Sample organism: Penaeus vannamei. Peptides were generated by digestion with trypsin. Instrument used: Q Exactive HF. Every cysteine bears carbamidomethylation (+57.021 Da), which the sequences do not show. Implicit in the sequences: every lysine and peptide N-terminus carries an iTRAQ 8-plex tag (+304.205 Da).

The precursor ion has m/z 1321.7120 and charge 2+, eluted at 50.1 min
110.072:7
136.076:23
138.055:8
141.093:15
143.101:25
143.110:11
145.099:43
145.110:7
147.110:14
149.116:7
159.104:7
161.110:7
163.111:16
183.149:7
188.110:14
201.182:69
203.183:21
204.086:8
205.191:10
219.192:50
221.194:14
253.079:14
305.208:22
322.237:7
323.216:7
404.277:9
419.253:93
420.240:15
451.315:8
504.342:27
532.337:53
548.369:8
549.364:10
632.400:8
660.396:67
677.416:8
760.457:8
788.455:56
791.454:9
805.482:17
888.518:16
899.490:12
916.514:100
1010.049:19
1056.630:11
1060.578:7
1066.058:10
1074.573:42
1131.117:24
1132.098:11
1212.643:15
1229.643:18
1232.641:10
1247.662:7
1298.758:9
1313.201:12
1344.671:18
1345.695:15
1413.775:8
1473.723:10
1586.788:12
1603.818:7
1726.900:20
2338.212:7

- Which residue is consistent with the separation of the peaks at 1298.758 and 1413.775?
  The residue matching the gap of 115.017 is aspartate (D), residue mass 115.027.

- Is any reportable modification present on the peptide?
  No reportable modification.

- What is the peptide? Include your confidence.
  1. NLQQQPTDDELKEIYSL (0.99)

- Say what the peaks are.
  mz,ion
916.514,b5
419.253,b1
660.396,b3
788.455,b4
532.337,b2
1074.573,b13²⁺
504.342,a2
1131.117,b14²⁺
136.076,immonium Y
1726.900,y12
1010.049,b12²⁺
1229.643,b8
1344.671,b9
888.518,a5
1212.643,b15²⁺
1586.788,b11
899.490,b5-NH3
1313.201,p-NH3²⁺
1056.630,y6
1066.058,b13-NH3²⁺
1473.723,b10
1298.758,y8
760.457,a4
632.400,a3
1413.775,y9
1247.662,b16-NH3²⁺

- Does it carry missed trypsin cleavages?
  No cut occurred after K12, so the count is 1.

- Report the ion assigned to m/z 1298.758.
  m/z 1298.758 is due to y8, that is, the last 8 residues (ELKEIYSL), charge 1+.